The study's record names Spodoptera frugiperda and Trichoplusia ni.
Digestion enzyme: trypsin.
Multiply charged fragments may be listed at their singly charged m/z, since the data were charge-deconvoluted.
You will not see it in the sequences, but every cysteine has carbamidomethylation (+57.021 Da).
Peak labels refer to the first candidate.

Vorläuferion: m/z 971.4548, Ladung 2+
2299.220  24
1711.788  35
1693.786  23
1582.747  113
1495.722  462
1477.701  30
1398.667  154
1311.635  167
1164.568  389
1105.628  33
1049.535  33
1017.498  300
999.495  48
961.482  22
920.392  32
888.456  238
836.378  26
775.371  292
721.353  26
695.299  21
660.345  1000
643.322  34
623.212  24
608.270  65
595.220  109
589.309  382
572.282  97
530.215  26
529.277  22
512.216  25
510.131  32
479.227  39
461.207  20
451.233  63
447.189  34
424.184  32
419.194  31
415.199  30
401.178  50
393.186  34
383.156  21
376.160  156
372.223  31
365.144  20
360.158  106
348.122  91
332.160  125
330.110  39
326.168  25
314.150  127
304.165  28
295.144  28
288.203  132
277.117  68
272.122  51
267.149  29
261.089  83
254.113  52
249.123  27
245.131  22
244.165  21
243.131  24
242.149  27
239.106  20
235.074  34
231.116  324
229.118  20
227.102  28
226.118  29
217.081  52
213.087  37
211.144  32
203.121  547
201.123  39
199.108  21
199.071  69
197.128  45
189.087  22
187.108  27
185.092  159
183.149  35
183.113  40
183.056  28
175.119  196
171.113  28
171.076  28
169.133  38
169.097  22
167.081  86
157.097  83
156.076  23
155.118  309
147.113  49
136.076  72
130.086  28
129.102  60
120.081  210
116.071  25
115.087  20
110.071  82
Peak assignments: 175.119 is y1, 393.186 is y2, 589.309 is y4, 660.345 is y5, 775.371 is y6, 888.456 is y7, 1017.498 is y8, 1164.568 is y9, 1311.635 is y10, 1398.667 is y11, 1495.722 is y12, 1582.747 is y13, 1711.788 is y14, 231.116 is b2, 360.158 is b3, 447.189 is b4, 376.160 is y2-NH3, 572.282 is y4-NH3, 643.322 is y5-NH3, 999.495 is y8-H2O, 1477.701 is y12-H2O, 1693.786 is y14-H2O, 203.121 is a2, 332.160 is a3, 419.194 is a4, 157.097 is SP-CO internal, 167.081 is SP-H2O internal, 169.097 is AP internal, 169.133 is PV-CO internal, 185.092 is SP internal, 189.087 is ES-CO internal, 197.128 is PV internal, 199.071 is ES-H2O internal, 201.123 is LD-CO internal, 217.081 is ES internal, 229.118 is LD internal, 243.131 is EL internal, 249.123 is FE-CO internal, 254.113 is SPS-H2O internal, 261.089 is ME internal, 267.149 is FF-CO internal, 272.122 is SPS internal, 277.117 is FE internal, 295.144 is FF internal, 330.110 is MES-H2O internal, 348.122 is MES internal, 415.199 is PVW(diox) internal, 424.184 is FFE internal, 479.227 is PSFF internal, 608.270 is PSFFE internal, 721.353 is PSFFEL internal, 120.081 is immonium F
Sequences that fit:
- VMESPSFFELDAPVW(diox)R - 0.90
Mass error: -1.4 ppm
Matched intensity: 77%
Bonds covered: 13 of 15
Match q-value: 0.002
Protein match: Pyruvate dehydrogenase E1 component subunit beta (LOC118269912, A0A9R0D5X8)
Residues: 310-325
Organism: Spodoptera frugiperda
Precursor neutral mass: 1940.895 Da
Order not shown by the fragments: V1-M2, P13-V14